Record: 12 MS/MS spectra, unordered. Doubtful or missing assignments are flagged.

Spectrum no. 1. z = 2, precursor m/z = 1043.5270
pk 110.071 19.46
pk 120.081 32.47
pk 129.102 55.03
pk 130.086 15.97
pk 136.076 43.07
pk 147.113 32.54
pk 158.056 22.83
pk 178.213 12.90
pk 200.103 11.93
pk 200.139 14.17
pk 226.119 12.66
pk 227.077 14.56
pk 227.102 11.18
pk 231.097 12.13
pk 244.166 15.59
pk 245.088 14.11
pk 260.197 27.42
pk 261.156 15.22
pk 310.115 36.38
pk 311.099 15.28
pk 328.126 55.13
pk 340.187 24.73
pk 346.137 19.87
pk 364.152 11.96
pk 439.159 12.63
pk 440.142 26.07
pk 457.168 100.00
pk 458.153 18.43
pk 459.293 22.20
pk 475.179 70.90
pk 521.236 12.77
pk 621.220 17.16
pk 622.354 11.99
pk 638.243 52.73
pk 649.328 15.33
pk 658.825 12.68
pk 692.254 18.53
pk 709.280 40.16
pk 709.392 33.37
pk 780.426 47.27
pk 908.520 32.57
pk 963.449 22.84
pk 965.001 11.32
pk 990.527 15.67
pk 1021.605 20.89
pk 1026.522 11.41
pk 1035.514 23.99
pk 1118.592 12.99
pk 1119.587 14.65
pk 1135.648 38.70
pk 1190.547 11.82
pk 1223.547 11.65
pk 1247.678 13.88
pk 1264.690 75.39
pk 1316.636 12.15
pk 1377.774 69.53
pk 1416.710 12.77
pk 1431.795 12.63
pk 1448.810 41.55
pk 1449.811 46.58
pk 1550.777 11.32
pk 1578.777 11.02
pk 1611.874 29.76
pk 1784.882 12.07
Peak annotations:
- 129.102: y1-H2O
- 130.086: y1-NH3
- 136.076: imm(Y)
- 147.113: y1
- 200.103: AQ internal
- 200.139: KA internal
- 231.097: TE internal
- 260.197: y2
- 346.137: EYA-H2O internal
- 364.152: EYA internal
- 459.293: y4
- 622.354: y5
- 709.392: y6
- 780.426: y7
- 908.520: y8
- 965.001: y17^2
- 1021.605: y9
- 1135.648: y10
- 1264.690: y11
- 1377.774: y12
- 1431.795: y13-NH3
- 1448.810: y13
- 1449.811: y13 isotope
- 1611.874: y14
Best hit: (ac)-N(deam)STEYAIENLKASYAQIK - 0.99
Mods: acetylation on the N-terminus and deamidation on N1 | Precursor mass error: +6.1 ppm | Residues the ladder does not order: S2-E4, A15-Q16

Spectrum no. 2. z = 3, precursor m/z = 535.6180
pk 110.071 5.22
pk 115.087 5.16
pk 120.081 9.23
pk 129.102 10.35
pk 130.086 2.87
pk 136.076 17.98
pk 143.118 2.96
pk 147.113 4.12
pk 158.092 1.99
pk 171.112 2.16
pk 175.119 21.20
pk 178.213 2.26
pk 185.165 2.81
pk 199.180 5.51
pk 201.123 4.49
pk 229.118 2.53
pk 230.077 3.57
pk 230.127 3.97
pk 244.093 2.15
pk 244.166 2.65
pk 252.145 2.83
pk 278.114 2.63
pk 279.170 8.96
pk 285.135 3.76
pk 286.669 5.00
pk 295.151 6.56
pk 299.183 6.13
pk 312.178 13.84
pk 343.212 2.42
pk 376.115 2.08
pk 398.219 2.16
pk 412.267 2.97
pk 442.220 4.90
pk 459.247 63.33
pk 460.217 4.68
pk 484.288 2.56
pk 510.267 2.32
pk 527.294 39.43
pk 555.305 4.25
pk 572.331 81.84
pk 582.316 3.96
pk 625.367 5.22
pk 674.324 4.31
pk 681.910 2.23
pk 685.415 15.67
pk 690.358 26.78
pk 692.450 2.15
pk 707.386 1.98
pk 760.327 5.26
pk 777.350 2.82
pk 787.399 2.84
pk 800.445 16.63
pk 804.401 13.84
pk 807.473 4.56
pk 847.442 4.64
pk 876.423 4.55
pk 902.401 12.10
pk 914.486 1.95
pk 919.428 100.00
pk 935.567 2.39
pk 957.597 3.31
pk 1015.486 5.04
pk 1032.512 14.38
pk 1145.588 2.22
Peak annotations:
- 110.071: imm(H)
- 120.081: imm(F)
- 136.076: imm(Y)
- 158.092: y1-NH3
- 175.119: y1
- 201.123: LD-CO internal
- 229.118: LD internal
- 230.127: y3^2
- 285.135: FH internal
- 286.669: y4^2
- 295.151: y2-NH3
- 312.178: y2
- 343.212: y5^2
- 398.219: IFH internal
- 442.220: y3-NH3
- 459.247: y3
- 460.217: b7^2
- 555.305: y4-NH3
- 572.331: y4
- 685.415: y5
- 800.445: y6
- 804.401: b6
- 902.401: b7-NH3
- 919.428: b7
- 1015.486: b8-NH3
- 1032.512: b8
- 1145.588: b9
Best hit: (ac)-VRLDYN(deam)DIIFHR picked at isotope +1 - 0.90
Mods: acetylation on the N-terminus and deamidation on N6 | Residues the ladder does not order: V1-N6

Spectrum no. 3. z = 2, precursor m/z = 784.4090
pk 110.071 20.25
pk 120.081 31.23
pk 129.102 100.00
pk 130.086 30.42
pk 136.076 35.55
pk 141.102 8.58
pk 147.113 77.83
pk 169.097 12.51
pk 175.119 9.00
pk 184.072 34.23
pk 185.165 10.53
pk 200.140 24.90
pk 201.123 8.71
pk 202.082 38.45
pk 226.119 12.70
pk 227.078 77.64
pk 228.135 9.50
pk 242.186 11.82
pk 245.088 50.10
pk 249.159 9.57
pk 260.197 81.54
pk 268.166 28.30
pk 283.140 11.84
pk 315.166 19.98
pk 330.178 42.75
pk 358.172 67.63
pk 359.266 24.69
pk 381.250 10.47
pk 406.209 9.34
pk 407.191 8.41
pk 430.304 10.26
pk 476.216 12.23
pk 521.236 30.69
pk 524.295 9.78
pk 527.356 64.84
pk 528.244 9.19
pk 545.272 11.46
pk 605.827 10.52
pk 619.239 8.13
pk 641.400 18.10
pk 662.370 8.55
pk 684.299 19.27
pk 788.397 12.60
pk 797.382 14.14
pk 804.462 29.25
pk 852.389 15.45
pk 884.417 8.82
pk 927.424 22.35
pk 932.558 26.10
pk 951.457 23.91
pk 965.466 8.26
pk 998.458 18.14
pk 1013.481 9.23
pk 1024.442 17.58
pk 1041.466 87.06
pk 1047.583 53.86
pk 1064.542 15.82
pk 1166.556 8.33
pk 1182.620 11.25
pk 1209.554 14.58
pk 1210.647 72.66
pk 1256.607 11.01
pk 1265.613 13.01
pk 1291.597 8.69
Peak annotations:
- 129.102: y1-H2O
- 130.086: y1-NH3
- 136.076: imm(Y)
- 141.102: PA-CO internal
- 147.113: y1
- 169.097: PA internal
- 242.186: y2-H2O
- 260.197: y2
- 268.166: PAV internal
- 283.140: NPA internal
- 359.266: y3
- 381.250: PAVL internal
- 406.209: KYN internal
- 407.191: YDK internal
- 430.304: y4
- 521.236: DKYN internal
- 524.295: y9^2
- 527.356: y5
- 605.827: y10^2
- 641.400: y6
- 662.370: y11^2
- 804.462: y7
- 932.558: y8
- 1041.466: b8
- 1047.583: y9
- 1209.554: b10
- 1210.647: y10
- 1291.597: b11-NH3
Best hit: (ac)-SN(deam)LYDKYNPAVLK - 0.99
Mods: acetylation on the N-terminus and deamidation on N2 | Precursor mass error: +6.7 ppm | Residues the ladder does not order: S1-N2

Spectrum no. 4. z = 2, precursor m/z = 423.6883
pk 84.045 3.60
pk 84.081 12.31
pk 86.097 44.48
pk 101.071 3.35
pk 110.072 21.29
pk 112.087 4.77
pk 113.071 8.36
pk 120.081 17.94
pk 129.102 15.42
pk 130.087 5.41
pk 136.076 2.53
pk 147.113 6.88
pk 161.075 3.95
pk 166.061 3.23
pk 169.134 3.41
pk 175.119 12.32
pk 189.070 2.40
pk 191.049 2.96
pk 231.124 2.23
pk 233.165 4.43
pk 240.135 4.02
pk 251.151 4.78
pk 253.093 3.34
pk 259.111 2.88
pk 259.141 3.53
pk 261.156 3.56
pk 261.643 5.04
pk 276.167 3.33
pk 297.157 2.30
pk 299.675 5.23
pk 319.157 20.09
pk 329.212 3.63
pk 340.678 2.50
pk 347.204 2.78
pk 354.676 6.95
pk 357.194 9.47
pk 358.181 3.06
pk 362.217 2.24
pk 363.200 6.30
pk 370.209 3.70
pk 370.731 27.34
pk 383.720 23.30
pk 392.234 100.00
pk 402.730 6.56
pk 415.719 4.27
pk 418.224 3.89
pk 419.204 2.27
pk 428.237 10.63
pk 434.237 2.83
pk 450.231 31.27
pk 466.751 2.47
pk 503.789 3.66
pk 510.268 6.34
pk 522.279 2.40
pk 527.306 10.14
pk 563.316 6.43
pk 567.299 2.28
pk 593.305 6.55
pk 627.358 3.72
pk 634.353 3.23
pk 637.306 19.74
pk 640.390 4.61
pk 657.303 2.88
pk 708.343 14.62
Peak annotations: none
Best hit: none found

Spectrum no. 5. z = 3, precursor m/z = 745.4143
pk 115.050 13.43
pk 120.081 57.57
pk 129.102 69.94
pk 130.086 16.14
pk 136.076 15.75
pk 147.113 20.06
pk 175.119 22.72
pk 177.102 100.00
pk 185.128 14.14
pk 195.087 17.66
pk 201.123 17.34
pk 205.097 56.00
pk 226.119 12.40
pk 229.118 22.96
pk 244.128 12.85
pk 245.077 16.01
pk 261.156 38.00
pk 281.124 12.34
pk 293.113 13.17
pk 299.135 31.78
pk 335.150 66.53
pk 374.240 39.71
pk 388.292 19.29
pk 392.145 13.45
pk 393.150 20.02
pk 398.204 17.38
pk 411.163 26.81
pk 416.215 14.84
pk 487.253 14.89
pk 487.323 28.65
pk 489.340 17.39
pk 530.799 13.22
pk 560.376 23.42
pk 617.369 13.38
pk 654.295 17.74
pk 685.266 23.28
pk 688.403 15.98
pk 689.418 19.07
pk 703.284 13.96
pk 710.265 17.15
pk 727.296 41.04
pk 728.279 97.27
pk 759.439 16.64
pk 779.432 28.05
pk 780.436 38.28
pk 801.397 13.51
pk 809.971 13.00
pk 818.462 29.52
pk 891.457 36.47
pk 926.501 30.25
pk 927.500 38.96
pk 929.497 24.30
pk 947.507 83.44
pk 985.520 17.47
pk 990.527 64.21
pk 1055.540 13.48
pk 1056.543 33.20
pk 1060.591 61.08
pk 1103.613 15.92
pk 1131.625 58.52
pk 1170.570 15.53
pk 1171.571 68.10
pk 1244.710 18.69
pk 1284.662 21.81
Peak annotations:
- 120.081: imm(F)
- 129.102: y1-H2O
- 130.086: y1-NH3
- 147.113: y1
- 388.292: y3
- 489.340: y4
- 530.799: y9^2
- 560.376: y5
- 689.418: y6
- 809.971: y14^2
- 818.462: y7
- 929.497: y8-H2O
- 947.507: y8
- 1060.591: y9
- 1131.625: y10
- 1244.710: y11
Best hit: (ac)-ATTVAEKFVIAIEEEATKLK picked at isotope +1 - 0.99
Mods: acetylation on the N-terminus | Residues the ladder does not order: A1-E6, K7-V9, K18-L19

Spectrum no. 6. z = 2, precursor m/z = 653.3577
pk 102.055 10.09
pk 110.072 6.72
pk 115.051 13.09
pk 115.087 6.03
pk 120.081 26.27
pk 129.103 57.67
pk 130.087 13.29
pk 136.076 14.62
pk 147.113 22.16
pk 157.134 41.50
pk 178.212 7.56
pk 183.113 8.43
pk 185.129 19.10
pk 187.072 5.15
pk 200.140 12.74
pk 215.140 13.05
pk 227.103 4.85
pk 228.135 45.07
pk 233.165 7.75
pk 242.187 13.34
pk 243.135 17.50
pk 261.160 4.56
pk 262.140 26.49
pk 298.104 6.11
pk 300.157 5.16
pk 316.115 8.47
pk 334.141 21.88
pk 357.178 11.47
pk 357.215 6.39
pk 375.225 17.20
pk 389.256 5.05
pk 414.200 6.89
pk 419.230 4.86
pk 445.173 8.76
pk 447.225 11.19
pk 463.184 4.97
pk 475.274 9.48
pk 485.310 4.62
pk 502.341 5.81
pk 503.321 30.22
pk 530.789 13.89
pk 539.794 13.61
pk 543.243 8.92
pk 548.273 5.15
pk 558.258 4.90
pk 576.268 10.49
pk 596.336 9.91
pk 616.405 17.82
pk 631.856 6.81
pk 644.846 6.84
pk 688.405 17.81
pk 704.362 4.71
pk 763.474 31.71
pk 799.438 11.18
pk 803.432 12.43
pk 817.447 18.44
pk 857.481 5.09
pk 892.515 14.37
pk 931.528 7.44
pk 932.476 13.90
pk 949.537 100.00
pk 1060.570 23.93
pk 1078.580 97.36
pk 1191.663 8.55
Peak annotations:
- 102.055: imm(E)
- 120.081: imm(F)
- 129.103: y1-H2O
- 130.087: y1-NH3
- 147.113: y1
- 187.072: EG internal
- 215.140: IE-CO internal
- 233.165: FL-CO internal
- 242.187: LK internal
- 243.135: IE internal
- 261.160: FL internal
- 262.140: y2
- 298.104: EGE-H2O internal
- 300.157: IEG internal
- 316.115: EGE internal
- 334.141: GEF internal
- 357.215: y3-H2O
- 375.225: y3
- 389.256: FLK internal
- 447.225: GEFL internal
- 463.184: EGEF internal
- 475.274: y8^2
- 485.310: y4-H2O
- 502.341: FLKI internal
- 503.321: y4
- 530.789: y9-H2O^2
- 539.794: y9^2
- 596.336: y10^2
- 616.405: y5
- 763.474: y6
- 892.515: y7
- 931.528: y8-H2O
- 949.537: y8
- 1060.570: y9-H2O
- 1078.580: y9
- 1191.663: y10
Best hit: (ac)-AIEGEFLKIDK picked at isotope +1 - 0.99
Mods: acetylation on the N-terminus | Residues the ladder does not order: none

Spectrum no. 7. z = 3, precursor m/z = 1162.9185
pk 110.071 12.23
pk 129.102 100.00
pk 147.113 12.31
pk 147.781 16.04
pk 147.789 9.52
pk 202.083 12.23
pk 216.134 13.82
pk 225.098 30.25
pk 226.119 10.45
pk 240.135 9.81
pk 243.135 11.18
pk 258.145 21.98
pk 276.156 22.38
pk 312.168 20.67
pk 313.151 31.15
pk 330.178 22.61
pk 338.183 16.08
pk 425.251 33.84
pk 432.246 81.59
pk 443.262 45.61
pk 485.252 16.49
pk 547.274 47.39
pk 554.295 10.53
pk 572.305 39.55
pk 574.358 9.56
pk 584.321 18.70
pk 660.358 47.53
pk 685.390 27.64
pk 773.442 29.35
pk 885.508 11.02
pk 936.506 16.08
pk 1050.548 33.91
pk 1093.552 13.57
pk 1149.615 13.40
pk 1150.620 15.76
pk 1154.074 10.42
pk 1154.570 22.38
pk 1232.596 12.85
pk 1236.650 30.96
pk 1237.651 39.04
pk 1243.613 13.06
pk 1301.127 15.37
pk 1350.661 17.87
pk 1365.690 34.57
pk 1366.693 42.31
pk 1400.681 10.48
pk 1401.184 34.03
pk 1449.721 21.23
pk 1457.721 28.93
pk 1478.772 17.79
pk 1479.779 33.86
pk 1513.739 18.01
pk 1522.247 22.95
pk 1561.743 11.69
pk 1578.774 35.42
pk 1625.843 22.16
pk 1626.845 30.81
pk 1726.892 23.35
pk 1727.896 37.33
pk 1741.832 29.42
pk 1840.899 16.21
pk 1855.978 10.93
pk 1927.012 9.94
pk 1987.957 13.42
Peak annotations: none
Best hit: none found

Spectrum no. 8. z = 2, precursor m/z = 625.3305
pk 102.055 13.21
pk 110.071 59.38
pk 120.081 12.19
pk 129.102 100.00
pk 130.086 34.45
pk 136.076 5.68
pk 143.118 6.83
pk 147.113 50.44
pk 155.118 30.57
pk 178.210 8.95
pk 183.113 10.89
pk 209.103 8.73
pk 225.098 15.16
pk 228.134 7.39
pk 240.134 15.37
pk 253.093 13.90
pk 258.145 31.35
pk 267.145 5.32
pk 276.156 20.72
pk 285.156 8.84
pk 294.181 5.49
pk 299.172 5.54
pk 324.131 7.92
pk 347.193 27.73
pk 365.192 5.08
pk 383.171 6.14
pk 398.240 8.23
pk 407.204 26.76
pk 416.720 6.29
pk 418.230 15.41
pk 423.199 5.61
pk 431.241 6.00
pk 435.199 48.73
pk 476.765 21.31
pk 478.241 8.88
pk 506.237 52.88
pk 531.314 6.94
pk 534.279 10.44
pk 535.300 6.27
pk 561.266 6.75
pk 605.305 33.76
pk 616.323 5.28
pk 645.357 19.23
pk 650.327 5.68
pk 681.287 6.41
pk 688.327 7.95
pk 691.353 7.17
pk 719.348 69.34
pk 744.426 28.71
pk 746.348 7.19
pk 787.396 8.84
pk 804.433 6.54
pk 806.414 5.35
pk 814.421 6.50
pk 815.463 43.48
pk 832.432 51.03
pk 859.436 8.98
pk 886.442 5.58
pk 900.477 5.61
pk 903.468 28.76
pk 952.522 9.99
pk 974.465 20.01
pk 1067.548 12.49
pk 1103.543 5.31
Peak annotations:
- 102.055: imm(E)
- 110.071: imm(H)
- 129.102: y1-H2O
- 130.086: y1-NH3
- 147.113: y1
- 240.134: b2-H2O
- 258.145: b2
- 276.156: y2
- 365.192: b6-NH3^2
- 561.266: y9^2
- 605.305: y5
- 616.323: parent-H2O^2
- 645.357: b5
- 1103.543: b9
Best hit: KELHHTN(deam)LEK - 0.99
Mods: deamidation on N7 | Precursor mass error: +0.2 ppm | Residues the ladder does not order: L3-H5, T6-L8

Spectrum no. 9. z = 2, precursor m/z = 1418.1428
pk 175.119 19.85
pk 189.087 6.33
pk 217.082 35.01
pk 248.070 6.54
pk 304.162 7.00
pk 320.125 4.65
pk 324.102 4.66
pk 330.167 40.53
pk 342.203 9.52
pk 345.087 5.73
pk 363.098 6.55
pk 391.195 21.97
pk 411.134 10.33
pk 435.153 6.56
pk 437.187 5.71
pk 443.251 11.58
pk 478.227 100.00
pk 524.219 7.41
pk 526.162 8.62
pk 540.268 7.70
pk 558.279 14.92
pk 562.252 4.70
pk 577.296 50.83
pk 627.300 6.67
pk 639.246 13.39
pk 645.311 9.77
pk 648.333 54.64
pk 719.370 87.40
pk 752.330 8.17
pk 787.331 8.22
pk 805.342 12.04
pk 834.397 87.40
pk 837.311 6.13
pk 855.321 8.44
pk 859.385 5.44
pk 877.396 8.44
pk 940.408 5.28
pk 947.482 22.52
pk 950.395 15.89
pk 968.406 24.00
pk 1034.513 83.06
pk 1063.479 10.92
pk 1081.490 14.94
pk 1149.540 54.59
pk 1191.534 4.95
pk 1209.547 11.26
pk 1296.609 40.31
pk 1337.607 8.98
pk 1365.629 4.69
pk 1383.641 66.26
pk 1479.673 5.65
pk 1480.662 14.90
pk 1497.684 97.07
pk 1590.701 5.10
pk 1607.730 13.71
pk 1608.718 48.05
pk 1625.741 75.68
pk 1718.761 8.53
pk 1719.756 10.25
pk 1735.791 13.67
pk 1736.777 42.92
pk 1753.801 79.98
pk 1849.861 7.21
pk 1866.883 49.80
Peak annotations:
- 175.119: y1
- 189.087: a2
- 217.082: b2
- 248.070: SC(cam) internal
- 304.162: y2
- 324.102: C(cam)Y internal
- 330.167: b3
- 342.203: LLD internal
- 345.087: DSC(cam)-H2O internal
- 363.098: DSC(cam) internal
- 391.195: y3
- 411.134: SC(cam)Y internal
- 437.187: C(cam)YL internal
- 443.251: b4
- 478.227: y4
- 524.219: SC(cam)YL internal
- 526.162: DSC(cam)Y internal
- 540.268: b5-H2O
- 558.279: b5
- 577.296: y5
- 627.300: b6-H2O
- 645.311: b6
- 648.333: y6
- 719.370: y7
- 787.331: b7-H2O
- 805.342: b7
- 834.397: y8
- 940.408: a8
- 947.482: y9
- 950.395: b8-H2O
- 968.406: b8
- 1034.513: y10
- 1063.479: b9-H2O
- 1081.490: b9
- 1149.540: y11
- 1191.534: b10-H2O
- 1209.547: b10
- 1296.609: y12
- 1337.607: b11
- 1365.629: y13-H2O
- 1383.641: y13
- 1479.673: y14-H2O
- 1480.662: y14-NH3
- 1497.684: y14
- 1607.730: y15-H2O
- 1608.718: y15-NH3
- 1625.741: y15
- 1735.791: y16-H2O
- 1736.777: y16-NH3
- 1753.801: y16
- 1849.861: y17-NH3
- 1866.883: y17
Best hit: SELLDSC(cam)YLQQNSFDSIDAAVSSER picked at isotope +1 - 0.99
Mods: carbamidomethylation on C7 | Residues the ladder does not order: S1-E2

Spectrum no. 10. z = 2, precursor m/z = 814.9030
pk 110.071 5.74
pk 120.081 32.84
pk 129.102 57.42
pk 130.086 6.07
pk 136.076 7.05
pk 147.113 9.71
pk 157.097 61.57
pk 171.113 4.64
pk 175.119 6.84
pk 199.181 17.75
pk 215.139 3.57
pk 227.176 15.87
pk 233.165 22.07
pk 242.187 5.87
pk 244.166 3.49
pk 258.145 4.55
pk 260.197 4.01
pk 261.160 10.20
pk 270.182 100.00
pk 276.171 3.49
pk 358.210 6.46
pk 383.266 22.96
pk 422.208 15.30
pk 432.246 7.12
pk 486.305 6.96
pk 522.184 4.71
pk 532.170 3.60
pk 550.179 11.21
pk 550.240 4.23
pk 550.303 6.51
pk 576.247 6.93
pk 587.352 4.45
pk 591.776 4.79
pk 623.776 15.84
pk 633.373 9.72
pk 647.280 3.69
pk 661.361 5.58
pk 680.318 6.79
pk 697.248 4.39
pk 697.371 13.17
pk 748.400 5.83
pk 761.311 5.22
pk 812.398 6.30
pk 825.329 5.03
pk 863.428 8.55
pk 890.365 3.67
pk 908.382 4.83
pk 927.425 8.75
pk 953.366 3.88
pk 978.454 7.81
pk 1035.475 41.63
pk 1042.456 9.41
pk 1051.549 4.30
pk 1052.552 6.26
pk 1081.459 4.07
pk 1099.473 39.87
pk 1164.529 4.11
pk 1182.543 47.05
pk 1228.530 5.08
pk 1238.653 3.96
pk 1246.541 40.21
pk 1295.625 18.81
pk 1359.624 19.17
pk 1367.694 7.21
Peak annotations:
- 120.081: imm(F)
- 129.102: y1-H2O
- 130.086: y1-NH3
- 147.113: y1
- 258.145: y2-NH3
- 358.210: y3-CH4SO
- 422.208: y3
- 486.305: y4-CH4SO
- 550.240: y9^2
- 550.303: y4
- 591.776: y10-CH4SO^2
- 623.776: y10^2
- 633.373: y5-CH4SO
- 680.318: y11^2
- 697.371: y5
- 748.400: y6-CH4SO
- 812.398: y6
- 863.428: y7-CH4SO
- 927.425: y7
- 978.454: y8-CH4SO
- 1035.475: y9-CH4SO
- 1042.456: y8
- 1081.459: y9-H2O
- 1099.473: y9
- 1182.543: y10-CH4SO
- 1228.530: y10-H2O
- 1246.541: y10
- 1295.625: y11-CH4SO
- 1359.624: y11
Best hit: (ac)-IILFGDDDFKM(ox)QK picked at isotope +1 - 0.90
Mods: acetylation on the N-terminus and oxidation on M11 | Residues the ladder does not order: I1-I2, M11-Q12

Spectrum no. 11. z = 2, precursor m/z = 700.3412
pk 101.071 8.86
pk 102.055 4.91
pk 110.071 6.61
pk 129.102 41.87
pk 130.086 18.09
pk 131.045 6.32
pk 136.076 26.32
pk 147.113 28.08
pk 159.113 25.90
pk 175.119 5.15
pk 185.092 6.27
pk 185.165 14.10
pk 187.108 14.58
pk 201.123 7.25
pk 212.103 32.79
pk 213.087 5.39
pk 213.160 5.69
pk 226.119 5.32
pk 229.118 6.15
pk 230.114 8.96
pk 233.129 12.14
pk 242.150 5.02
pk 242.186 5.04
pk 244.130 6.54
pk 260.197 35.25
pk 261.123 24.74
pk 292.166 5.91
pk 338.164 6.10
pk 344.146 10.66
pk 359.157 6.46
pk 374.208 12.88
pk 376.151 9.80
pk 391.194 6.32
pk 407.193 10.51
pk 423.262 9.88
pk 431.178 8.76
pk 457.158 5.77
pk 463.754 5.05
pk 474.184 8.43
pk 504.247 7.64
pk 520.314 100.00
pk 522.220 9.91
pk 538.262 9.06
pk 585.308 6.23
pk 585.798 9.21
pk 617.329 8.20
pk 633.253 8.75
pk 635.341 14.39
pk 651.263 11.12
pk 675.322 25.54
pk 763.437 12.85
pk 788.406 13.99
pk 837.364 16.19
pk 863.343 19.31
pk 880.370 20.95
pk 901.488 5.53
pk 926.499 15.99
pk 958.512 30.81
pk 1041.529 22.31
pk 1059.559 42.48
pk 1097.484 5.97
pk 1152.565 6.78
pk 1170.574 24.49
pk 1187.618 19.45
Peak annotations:
- 102.055: a1
- 129.102: y1-H2O
- 130.086: y1-NH3
- 136.076: imm(Y)
- 147.113: y1
- 201.123: a2
- 229.118: b2
- 242.186: y2-H2O
- 260.197: y2
- 344.146: VED internal
- 374.208: PYL internal
- 376.151: DPY internal
- 407.193: DYK internal
- 423.262: y3
- 463.754: y7^2
- 504.247: YKDP internal
- 520.314: y4
- 522.220: DYKD internal
- 617.329: y5-H2O
- 635.341: y5
- 763.437: y6
- 926.499: y7
- 1041.529: y8
- 1152.565: y9-H2O
- 1170.574: y9
Best hit: (ac)-SVEDYKDPYLK picked at isotope +1 - 0.99
Mods: acetylation on the N-terminus | Residues the ladder does not order: S1-V2

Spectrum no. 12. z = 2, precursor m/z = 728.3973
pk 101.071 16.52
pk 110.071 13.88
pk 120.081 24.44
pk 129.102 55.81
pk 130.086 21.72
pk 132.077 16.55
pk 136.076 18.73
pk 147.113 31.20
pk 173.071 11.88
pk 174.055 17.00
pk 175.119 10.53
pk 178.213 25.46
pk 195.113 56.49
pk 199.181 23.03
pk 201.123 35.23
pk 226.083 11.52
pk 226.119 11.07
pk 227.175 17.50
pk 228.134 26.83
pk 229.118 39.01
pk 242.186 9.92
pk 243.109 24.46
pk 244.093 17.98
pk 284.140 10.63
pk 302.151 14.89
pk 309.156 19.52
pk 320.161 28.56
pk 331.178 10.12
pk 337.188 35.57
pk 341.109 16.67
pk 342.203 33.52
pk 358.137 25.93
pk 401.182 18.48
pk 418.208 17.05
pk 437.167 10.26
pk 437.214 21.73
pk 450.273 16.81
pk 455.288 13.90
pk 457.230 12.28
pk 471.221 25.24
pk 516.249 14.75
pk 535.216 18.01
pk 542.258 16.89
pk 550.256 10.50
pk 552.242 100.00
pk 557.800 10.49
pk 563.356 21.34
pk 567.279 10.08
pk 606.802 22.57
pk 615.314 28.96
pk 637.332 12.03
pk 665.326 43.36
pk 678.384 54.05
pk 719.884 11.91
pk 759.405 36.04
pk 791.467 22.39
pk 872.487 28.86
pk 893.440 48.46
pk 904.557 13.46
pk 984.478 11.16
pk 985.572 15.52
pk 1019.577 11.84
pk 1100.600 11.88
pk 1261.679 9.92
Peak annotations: none
Best hit: no reliable match

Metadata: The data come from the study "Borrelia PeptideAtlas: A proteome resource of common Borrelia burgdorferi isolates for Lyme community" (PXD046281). Sample origin: Borreliella burgdorferi. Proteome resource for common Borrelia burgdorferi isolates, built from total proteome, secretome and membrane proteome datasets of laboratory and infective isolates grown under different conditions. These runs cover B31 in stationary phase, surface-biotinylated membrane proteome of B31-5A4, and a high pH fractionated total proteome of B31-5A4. Cultured spirochetes; membrane proteins enriched by surface biotinylation, total proteome fractionated by high pH reversed-phase chromatography; tryptic digests analysed by LC-MS/MS (Q Exactive and other instruments).